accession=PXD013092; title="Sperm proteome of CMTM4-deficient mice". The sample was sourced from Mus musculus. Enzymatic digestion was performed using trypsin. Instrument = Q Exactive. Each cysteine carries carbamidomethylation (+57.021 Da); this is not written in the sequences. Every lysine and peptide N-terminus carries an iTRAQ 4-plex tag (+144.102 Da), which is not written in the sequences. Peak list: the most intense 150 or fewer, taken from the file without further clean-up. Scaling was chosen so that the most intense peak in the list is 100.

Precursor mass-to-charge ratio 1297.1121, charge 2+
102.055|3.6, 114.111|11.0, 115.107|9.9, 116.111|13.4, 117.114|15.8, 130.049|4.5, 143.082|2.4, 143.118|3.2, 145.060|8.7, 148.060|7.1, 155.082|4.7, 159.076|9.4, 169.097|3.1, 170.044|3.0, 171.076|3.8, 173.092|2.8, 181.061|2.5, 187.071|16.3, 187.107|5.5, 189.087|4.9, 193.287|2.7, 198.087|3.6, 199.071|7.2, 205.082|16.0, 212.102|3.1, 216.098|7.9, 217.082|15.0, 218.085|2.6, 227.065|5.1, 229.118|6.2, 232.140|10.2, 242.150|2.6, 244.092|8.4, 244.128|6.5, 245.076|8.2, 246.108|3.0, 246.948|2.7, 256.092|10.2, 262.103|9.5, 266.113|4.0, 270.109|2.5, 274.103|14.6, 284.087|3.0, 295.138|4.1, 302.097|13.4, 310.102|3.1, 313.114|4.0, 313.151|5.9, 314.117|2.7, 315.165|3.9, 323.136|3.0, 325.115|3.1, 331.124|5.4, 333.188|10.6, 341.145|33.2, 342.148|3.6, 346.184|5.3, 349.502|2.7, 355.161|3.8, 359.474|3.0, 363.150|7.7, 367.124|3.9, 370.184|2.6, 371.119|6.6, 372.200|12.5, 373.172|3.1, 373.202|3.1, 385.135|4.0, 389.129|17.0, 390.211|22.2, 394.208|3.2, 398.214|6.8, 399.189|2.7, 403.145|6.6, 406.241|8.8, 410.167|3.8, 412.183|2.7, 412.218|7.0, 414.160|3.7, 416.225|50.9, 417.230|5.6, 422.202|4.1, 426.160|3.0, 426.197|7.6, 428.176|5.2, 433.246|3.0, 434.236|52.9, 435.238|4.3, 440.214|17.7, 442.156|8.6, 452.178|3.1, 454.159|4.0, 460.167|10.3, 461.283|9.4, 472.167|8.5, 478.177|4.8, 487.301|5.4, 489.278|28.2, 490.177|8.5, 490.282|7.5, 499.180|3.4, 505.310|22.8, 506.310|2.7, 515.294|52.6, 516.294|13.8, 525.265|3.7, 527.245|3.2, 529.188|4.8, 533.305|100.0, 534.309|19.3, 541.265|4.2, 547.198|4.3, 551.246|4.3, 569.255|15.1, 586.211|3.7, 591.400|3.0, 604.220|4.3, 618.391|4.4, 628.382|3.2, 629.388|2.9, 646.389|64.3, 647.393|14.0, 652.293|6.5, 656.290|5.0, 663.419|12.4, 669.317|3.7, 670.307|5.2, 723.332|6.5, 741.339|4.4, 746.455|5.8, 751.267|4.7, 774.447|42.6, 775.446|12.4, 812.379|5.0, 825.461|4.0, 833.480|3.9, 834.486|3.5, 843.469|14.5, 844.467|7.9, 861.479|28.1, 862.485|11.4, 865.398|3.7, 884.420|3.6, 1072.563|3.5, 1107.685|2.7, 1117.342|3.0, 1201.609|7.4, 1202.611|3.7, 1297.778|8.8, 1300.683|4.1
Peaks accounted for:
- 148.060: y1+
- 205.082: y2+
- 262.103: y3+
- 363.150: y4+
- 478.177: y5+
- 751.267: y8+
- 232.140: b1+
- 333.188: b2+
- 434.236: b3+
- 533.305: b4+
- 646.389: b5+
- 774.447: b6+
- 861.479: b7+
- 1072.563: b10+
- 1201.609: b11+
- 1300.683: b12+
- 130.049: y1-H2O+
- 187.071: y2-H2O+
- 244.092: y3-H2O+
- 460.167: y5-H2O+
- 416.225: b3-H2O+
- 515.294: b4-H2O+
- 628.382: b5-H2O+
- 843.469: b7-H2O+
- 406.241: a3+
- 505.310: a4+
- 618.391: a5+
- 746.455: a6+
- 833.480: a7+
- 143.082: AA internal
- 145.060: SG internal
- 155.082: PG internal
- 159.076: TG internal
- 169.097: VS-H2O internal
- 173.092: TA internal
- 187.107: VS internal
- 189.087: DT-CO internal
- 198.087: QS-H2O internal
- 199.071: DT-H2O internal
- 212.102: PGG internal
- 216.098: QS internal
- 217.082: DT internal
- 227.065: ED-H2O internal
- 229.118: EV internal
- 242.150: LQ internal
- 244.128: TAA internal
- 245.076: ED internal
- 256.092: SGE-H2O internal
- 274.103: SGE internal
- 284.087: GED-H2O internal
- 295.138: QSP-H2O internal
- 302.097: GED internal
- 313.151: QSP internal
- 315.165: TAAA internal
- 331.124: DTGG internal
- 341.145: PGGE internal
- 373.172: ETAA internal
- 389.129: SGED internal
- 403.145: GEDT internal
- 440.214: PGGEV internal
- 569.255: PGGEVE internal
- 102.055: immonium E
- 114.111: reporter
- 115.107: reporter
- 116.111: reporter
- 117.114: reporter
- 218.085: DT internal isotope
- 342.148: PGGE internal isotope
- 417.230: b3-H2O+ isotope
- 435.238: b3+ isotope
- 506.310: a4+ isotope
- 516.294: b4-H2O+ isotope
- 534.309: b4+ isotope
- 647.393: b5+ isotope
- 775.446: b6+ isotope
- 834.486: a7+ isotope
- 844.467: b7-H2O+ isotope
- 862.485: b7+ isotope
- 1202.611: b11+ isotope
Putative peptide: STTVLQSPGGEVETAAAVSGEDTGGE (confident, 99%)
Formula: C103[13C]3H173N28[15N]O46 | Share of listed intensity explained: 73% | Bonds covered: 16 of 25 | Protein's organism: Mus musculus | Measured neutral mass: 2592.210 Da | Order not shown by the fragments: P8-G10, E13-V18, S19-E21